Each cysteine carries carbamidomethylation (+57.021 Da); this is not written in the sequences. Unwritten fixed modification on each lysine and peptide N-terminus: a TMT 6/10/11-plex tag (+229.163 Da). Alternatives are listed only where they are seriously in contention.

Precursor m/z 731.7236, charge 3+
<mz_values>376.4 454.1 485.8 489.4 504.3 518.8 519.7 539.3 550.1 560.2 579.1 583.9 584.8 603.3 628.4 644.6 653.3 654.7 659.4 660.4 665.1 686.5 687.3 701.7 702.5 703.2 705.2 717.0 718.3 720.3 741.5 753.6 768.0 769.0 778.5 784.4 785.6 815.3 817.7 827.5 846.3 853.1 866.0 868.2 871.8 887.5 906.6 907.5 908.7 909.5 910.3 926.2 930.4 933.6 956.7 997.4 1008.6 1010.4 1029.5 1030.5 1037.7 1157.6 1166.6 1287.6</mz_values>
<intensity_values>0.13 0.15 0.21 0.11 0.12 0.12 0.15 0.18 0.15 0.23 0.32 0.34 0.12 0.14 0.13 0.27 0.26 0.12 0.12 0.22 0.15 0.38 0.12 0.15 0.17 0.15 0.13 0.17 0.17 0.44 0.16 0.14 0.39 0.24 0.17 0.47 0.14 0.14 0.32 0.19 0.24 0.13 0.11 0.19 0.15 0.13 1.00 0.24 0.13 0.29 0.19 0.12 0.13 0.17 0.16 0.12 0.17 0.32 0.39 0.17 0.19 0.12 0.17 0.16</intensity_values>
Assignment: DVVLQWGEMPTSVAYIR (confidence 0.90)
Mods: only the fixed ones; Monoisotopic mass: 2192.1503 Da; Precursor error: -0.6 ppm; Intensity explained: 29%; Source protein: Mitogen-activated protein kinase kinase kinase kinase 4 (MAP4K4, O95819); Organism: Homo sapiens; Precursor neutral mass: 2192.149 Da; Residues whose order the peaks leave open: D1-Q5, W6-G7, P10-I16
Ions assigned:
906.6 y8
454.1 y8++
1037.7 y9
1166.6 y10
583.9 y10++
784.4 b5
579.1 b8++
1287.6 b9
644.6 b9++
1010.4 b16++
504.3 y4-H2O
785.6 b5 isotope
907.5 y8 isotope

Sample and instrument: The sample was prepared from Homo sapiens. For digestion, trypsin was used. Fragmentation: CID; instrument: Orbitrap Fusion. MS2 resolution: low (0.5 m/z tolerance).